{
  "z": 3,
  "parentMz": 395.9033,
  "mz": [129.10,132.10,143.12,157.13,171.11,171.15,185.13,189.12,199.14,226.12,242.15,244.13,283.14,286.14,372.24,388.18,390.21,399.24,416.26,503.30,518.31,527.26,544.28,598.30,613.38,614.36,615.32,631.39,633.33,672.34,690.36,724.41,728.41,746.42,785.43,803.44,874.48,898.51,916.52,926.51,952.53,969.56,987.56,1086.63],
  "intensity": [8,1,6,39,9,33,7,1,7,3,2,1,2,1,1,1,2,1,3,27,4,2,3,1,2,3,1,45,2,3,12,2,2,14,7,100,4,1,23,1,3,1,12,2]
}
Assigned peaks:
mz,ion
132.10,y1+
157.13,internal AI-CO
171.11,y2-H2O+
171.15,a2+
185.13,internal AI
189.12,y2+
199.14,b2+
242.15,y3-H2O+
244.13,internal DK
286.14,internal IGD
372.24,internal KSR
388.18,internal GDKS
399.24,y4-NH3+
416.26,y4+
503.30,y5+
613.38,y6-H2O+
614.36,y6-NH3+
631.39,y6+
728.41,y7-H2O+
746.42,y7+
785.43,y8-H2O+
803.44,y8+
898.51,y9-H2O+
916.52,y9+
969.56,y10-H2O+
987.56,y10+
1086.63,y11+
Match: VVAIGDKSRAGL
Confidence in the match: very high, 99%
Also possible: -
Molecular formula: C51H92N16O16; Precursor error: +0.3 ppm; Bonds covered: 10 of 11; Source protein: F-ATPase gamma subunit (CELE_Y69A2AR.18, Q95XJ0); Position in protein: 132-143; Protein's organism: Caenorhabditis elegans; Observed mass: 1184.688 Da

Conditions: Material from Caenorhabditis elegans was analysed. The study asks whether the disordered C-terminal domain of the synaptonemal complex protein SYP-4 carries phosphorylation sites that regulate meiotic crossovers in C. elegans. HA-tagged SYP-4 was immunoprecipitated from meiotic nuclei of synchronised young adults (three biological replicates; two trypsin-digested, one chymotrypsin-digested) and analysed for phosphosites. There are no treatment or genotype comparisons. The proteins were cleaved with chymotrypsin.